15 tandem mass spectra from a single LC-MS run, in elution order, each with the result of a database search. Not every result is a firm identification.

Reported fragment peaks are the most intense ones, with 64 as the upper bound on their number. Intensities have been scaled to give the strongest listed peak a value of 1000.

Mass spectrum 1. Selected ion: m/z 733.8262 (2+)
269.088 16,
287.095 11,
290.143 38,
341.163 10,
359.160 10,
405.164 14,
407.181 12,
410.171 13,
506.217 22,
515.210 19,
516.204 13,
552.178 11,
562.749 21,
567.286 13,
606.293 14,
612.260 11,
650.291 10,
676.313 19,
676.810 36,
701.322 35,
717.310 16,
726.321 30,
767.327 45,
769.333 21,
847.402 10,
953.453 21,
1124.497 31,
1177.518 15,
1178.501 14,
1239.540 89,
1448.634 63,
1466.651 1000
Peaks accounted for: 290.143 -> y2; 506.217 -> y4; 515.210 -> b5; 562.749 -> y10^2; 676.313 -> y12^2; 767.327 -> y6; 847.402 -> b8; 1124.497 -> y10; 1177.518 -> b11; 1466.651 -> precursor
Best candidate: DLNGDGKFNTDDR - 0.90
Monoisotopic mass: 1465.6433 Da
Bond coverage: 7 of 12

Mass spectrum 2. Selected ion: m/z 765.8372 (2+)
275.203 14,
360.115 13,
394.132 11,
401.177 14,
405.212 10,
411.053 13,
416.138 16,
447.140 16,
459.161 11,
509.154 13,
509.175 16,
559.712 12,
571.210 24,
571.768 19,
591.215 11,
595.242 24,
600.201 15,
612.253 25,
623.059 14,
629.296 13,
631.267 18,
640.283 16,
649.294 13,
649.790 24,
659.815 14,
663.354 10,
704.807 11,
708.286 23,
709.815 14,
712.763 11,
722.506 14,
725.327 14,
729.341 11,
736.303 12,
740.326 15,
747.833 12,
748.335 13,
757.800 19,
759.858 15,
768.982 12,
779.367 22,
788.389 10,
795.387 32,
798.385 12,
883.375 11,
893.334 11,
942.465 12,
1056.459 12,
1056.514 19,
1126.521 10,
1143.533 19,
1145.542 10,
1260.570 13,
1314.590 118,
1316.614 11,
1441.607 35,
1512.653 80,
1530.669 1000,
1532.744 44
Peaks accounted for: 275.203 -> y2; 571.210 -> b6-H2O; 629.296 -> y10^2; 649.294 -> y11-NH3^2; 736.303 -> b7; 795.387 -> y6; 942.465 -> y7; 1056.514 -> y8; 1126.521 -> y9-NH3; 1143.533 -> y9; 1314.590 -> y11; 1530.669 -> precursor
Best candidate: SEGNSNFDEFEKK - 0.90
Monoisotopic mass: 1529.6634 Da
Bond coverage: 7 of 12
Protein: Uncharacterized protein (SAMN05444388_101399, A0A1M6R1M9)

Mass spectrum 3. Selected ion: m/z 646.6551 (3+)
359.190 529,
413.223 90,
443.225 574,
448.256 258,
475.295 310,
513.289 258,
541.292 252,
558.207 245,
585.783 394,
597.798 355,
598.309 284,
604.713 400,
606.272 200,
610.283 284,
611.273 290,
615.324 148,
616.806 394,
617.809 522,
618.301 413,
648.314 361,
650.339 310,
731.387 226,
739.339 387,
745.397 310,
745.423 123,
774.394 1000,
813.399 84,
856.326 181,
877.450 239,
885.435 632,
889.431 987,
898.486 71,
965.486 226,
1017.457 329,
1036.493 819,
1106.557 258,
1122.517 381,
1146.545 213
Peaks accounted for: 413.223 -> b5; 443.225 -> y8-NH3^2; 475.295 -> y4; 513.289 -> a6; 541.292 -> b6; 598.309 -> b7; 774.394 -> y7; 885.435 -> y8-NH3; 889.431 -> b10; 1036.493 -> b11; 1106.557 -> y10; 1146.545 -> b12-H2O
Best candidate: RGAGAQGFSGFQPSDAKEK - 0.90
Monoisotopic mass: 1936.9391 Da
Bond coverage: 8 of 18

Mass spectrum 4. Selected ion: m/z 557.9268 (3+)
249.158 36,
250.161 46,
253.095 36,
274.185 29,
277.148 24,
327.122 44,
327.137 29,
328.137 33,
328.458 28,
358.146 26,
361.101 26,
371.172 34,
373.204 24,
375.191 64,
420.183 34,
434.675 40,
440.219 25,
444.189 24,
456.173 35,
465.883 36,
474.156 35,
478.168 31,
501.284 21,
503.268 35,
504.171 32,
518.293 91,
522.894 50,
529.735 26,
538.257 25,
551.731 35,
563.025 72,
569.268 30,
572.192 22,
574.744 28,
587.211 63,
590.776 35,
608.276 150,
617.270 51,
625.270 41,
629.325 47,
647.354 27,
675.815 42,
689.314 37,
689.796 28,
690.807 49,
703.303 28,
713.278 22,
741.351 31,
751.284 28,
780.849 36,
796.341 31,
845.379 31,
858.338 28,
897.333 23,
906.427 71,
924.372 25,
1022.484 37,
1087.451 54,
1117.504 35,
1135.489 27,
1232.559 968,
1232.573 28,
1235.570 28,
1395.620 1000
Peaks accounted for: 249.158 -> a2; 327.137 -> internal YY; 440.219 -> b3; 456.173 -> internal PNDE; 518.293 -> y4; 587.211 -> internal PNDEM; 608.276 -> y10-NH3^2; 629.325 -> y5-NH3; 689.314 -> y11-H2O^2; 689.796 -> b11-H2O^2; 906.427 -> y7; 1117.504 -> y9-H2O; 1135.489 -> y9; 1232.559 -> y10; 1395.620 -> y11
Best candidate: LYYPNDEMQKNEK - 0.90
Monoisotopic mass: 1670.7610 Da
Bond coverage: 5 of 12
Protein: Starch-binding associating with outer membrane (SAMN05444388_10230, A0A1M5IBU1)

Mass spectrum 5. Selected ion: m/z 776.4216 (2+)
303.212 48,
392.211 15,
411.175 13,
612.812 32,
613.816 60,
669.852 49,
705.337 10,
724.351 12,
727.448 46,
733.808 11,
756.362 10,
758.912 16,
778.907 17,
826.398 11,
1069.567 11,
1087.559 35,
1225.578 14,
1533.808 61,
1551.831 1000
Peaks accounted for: 303.212 -> y2; 612.812 -> y10^2; 727.448 -> y6; 1069.567 -> y9-H2O; 1087.559 -> y9; 1551.831 -> precursor
Best candidate: TIIHC[Carbamidomethyl]EAPLVDKR - 0.90
Monoisotopic mass: 1550.8239 Da
Bond coverage: 4 of 12

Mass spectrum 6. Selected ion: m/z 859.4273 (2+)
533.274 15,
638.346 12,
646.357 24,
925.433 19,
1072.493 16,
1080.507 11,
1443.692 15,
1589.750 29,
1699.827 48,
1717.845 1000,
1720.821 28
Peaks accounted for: 533.274 -> b5; 638.346 -> y5; 646.357 -> b6; 925.433 -> y8; 1072.493 -> y9; 1080.507 -> b10; 1589.750 -> y14; 1717.845 -> precursor
Best candidate: KFGEAIFGDDKSFEK - 0.90
Monoisotopic mass: 1716.8359 Da
Bond coverage: 5 of 14
Protein: Small ribosomal subunit protein uS4 (rpsD, A5FN16)

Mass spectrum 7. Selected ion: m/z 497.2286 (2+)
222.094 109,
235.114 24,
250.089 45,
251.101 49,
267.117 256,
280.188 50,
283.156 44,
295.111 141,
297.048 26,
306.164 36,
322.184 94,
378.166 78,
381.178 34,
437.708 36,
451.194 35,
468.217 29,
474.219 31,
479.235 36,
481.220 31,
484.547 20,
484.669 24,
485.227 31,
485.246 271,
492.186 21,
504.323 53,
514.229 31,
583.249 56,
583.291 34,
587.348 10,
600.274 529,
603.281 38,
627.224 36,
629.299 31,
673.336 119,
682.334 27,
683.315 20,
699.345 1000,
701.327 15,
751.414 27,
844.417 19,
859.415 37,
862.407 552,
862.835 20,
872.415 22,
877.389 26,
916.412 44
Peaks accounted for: 267.117 -> a2; 295.111 -> b2; 322.184 -> y2; 378.166 -> internal YVD; 468.217 -> y3-NH3; 485.246 -> y3; 583.249 -> y4-NH3; 600.274 -> y4; 699.345 -> y5; 862.407 -> y6
Best candidate: MYVDYFR - 0.99
Monoisotopic mass: 992.4426 Da
Bond coverage: 5 of 6
Protein: Uncharacterized protein (SAMN05444388_11124, A0A1M5T826)

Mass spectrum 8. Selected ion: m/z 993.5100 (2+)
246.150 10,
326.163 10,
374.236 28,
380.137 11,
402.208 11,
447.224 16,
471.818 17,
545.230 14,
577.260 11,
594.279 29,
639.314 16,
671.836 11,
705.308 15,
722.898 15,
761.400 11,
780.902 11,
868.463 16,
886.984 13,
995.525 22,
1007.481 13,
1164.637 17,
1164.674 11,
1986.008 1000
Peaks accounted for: 374.236 -> y3; 447.224 -> b4-H2O; 594.279 -> b5; 761.400 -> y13^2; 868.463 -> y15^2; 1007.481 -> b9; 1164.637 -> y10; 1986.008 -> precursor
Best candidate: SYTLELDGQKNYTVNLK - 0.90
Monoisotopic mass: 1985.0106 Da
Bond coverage: 6 of 16
Protein: TonB-linked outer membrane protein, SusC/RagA family (SAMN05444388_102201, A0A1M5IPM4)

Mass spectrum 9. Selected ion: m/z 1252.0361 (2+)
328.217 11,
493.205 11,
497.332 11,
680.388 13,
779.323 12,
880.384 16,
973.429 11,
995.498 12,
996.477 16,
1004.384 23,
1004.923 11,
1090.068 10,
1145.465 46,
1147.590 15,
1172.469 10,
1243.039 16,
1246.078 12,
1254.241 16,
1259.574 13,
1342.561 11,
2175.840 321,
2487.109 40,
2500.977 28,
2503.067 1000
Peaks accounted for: 328.217 -> b3; 680.388 -> b7; 1004.384 -> y17^2; 1243.039 -> precursor-H2O^2; 2175.840 -> y19; 2503.067 -> precursor
Best candidate: TLIPAPSTEDNTC[Carbamidomethyl]AC[Carbamidomethyl]SEC[Carbamidomethyl]AFMK - 0.60

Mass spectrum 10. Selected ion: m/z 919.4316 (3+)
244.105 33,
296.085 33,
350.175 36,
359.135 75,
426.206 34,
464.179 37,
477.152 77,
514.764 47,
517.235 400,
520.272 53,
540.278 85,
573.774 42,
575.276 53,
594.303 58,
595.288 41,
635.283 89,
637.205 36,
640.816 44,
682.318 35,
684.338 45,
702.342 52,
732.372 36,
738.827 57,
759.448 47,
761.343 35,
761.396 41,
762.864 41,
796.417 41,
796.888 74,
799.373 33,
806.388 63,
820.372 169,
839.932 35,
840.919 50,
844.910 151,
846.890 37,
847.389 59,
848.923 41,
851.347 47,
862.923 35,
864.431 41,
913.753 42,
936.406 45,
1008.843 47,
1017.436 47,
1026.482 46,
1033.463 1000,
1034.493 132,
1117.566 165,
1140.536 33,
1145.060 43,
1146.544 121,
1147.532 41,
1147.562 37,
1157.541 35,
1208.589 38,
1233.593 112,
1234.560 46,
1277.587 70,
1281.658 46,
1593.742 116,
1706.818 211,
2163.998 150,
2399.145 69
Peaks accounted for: 244.105 -> b2; 359.135 -> b3; 517.235 -> y9^2; 573.774 -> y10^2; 575.276 -> y5-H2O; 635.283 -> b5; 640.816 -> b11^2; 738.827 -> y13^2; 796.888 -> b14-H2O^2; 820.372 -> y14^2; 913.753 -> precursor-NH3^3; 936.406 -> y8; 1033.463 -> y9; 1117.566 -> b10; 1146.544 -> y10; 1233.593 -> y11; 1593.742 -> b14-NH3; 1706.818 -> b15-NH3; 2163.998 -> b19
Best candidate: GWDLYKPASVYNESLPDNNPYEGK - 0.90
Monoisotopic mass: 2755.2766 Da
Bond coverage: 10 of 23
Protein: Predicted pyrophosphatase or phosphodiesterase, AlkP superfamily (SAMN05444388_102662, A0A1M5JRF8)

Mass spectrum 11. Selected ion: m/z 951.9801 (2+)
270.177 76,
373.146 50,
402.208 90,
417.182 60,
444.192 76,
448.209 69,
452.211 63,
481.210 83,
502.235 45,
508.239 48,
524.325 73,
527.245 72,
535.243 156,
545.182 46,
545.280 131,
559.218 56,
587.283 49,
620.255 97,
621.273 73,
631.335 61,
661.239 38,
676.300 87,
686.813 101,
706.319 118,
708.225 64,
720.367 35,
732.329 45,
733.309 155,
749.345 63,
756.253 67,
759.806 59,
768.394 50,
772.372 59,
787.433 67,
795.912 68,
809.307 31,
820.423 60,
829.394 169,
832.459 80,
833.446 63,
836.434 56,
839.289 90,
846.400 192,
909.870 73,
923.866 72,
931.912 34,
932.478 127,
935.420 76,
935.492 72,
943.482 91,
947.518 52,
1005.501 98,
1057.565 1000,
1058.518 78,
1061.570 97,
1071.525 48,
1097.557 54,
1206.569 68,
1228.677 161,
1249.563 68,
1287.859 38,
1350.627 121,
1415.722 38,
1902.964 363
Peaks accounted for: 448.209 -> y4; 527.245 -> b6-H2O; 535.243 -> y5; 676.300 -> b7; 733.309 -> b8; 832.459 -> y8; 846.400 -> b9; 943.482 -> precursor-NH3^2; 1057.565 -> y11; 1071.525 -> b12; 1415.722 -> y15; 1902.964 -> precursor
Best candidate: VVDSSGMGIPGAIIASSDAR - 0.90
Monoisotopic mass: 1901.9517 Da
Bond coverage: 7 of 19

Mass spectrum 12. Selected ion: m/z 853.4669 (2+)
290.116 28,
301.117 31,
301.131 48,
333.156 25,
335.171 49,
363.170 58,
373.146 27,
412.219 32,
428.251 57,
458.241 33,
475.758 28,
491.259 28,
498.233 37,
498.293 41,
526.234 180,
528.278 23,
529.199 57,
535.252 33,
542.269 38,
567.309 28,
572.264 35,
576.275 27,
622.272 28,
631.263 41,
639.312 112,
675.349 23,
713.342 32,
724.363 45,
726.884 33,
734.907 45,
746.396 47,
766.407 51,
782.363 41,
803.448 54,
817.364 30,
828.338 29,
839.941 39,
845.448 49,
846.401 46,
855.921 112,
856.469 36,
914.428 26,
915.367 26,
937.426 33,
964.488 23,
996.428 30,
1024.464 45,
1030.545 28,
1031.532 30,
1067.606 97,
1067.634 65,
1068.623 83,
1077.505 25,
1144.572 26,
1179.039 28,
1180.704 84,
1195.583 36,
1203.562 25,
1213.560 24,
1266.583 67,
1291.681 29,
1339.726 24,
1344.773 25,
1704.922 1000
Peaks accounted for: 335.171 -> a3; 363.170 -> b3; 526.234 -> b4; 639.312 -> b5; 1067.634 -> y10; 1180.704 -> y11
Best candidate: NTFYLPIPLKSNNGK - 0.60

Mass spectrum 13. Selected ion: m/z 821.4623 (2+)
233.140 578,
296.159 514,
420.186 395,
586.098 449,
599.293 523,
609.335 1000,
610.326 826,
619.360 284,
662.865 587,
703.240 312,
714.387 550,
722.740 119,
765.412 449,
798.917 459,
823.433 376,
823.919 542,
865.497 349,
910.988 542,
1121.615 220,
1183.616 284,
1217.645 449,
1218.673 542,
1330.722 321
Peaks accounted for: 609.335 -> y11^2; 619.360 -> y5; 714.387 -> y13^2; 865.497 -> b8; 1217.645 -> y11; 1330.722 -> y12
Best candidate: ITPLPLTEASLEMVK - 0.90
Monoisotopic mass: 1640.9059 Da
Bond coverage: 5 of 14
Protein: LysR family transcriptional regulator, regulator for metE and metH (SAMN05444388_10868, A0A1M5RAV1)

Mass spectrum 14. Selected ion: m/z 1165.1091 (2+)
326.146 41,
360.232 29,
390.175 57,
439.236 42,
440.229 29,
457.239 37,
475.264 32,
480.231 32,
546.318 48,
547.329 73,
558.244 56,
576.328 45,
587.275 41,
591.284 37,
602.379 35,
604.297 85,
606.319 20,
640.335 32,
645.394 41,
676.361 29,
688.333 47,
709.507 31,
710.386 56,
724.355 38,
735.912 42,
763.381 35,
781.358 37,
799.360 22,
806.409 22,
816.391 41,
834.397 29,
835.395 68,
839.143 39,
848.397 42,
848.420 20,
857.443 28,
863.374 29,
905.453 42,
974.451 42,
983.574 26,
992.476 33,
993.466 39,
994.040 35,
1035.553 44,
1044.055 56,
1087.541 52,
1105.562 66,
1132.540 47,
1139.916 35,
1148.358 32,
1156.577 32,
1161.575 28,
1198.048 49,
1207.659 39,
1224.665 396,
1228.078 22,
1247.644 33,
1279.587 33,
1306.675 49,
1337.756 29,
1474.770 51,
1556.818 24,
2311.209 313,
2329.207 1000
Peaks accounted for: 326.146 -> b3-H2O; 439.236 -> b4-H2O; 457.239 -> b4; 546.318 -> y5; 587.275 -> b5-NH3; 604.297 -> b5; 688.333 -> b6-NH3; 816.391 -> b7-H2O; 834.397 -> b7; 974.451 -> b9-H2O; 992.476 -> b9; 1035.553 -> y19-NH3^2; 1044.055 -> y19^2; 1087.541 -> b10-H2O; 1105.562 -> b10; 1156.577 -> precursor-NH3^2; 1207.659 -> y11-NH3; 1224.665 -> y11; 1337.756 -> y12; 2329.207 -> precursor
Best candidate: NQTIFTEGTLPTGIFYIQTGK - 0.90
Monoisotopic mass: 2328.2002 Da
Bond coverage: 7 of 20
Protein: Transcriptional regulator, Crp/Fnr family (Fjoh_4447, A5FBG9)

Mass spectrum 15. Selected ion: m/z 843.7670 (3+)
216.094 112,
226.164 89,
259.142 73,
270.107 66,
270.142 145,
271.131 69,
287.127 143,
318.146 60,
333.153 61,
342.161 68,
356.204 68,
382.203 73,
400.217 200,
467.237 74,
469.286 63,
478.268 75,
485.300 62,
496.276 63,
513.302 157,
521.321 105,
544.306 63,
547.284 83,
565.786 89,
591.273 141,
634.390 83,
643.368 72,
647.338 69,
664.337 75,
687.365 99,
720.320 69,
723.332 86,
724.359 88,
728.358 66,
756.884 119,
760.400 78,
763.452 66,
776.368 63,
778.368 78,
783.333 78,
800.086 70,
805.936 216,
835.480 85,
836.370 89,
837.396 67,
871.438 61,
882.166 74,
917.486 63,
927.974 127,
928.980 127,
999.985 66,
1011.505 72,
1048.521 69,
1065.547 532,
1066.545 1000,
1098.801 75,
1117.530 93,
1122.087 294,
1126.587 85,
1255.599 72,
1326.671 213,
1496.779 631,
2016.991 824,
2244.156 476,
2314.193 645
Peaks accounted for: 259.142 -> a3; 270.107 -> b3-NH3; 382.203 -> b4-H2O; 400.217 -> b4; 496.276 -> b5-NH3; 513.302 -> b5; 521.321 -> y4; 763.452 -> y6; 999.985 -> y17-H2O^2; 1065.547 -> y18^2; 1122.087 -> y19^2; 1126.587 -> y9; 1326.671 -> y11; 1496.779 -> y13; 2016.991 -> y17; 2314.193 -> y20
Best candidate: NTAILYDELGLAEYEAIEAFKR - 0.90
Monoisotopic mass: 2528.2799 Da
Bond coverage: 9 of 21
Protein: Glucosamine-6-phosphate deaminase (nagB, A0A1M5IBR7)

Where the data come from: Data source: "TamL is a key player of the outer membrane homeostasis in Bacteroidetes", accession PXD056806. Species of origin: Flavobacterium johnsoniae. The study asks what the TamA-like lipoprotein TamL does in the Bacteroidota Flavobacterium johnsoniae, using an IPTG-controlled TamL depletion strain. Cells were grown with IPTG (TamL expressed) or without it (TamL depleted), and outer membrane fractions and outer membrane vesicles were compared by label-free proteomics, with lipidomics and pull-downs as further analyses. The sample: medium: CYE medium. Protease: trypsin. Instrument for these spectra: timsTOF Pro.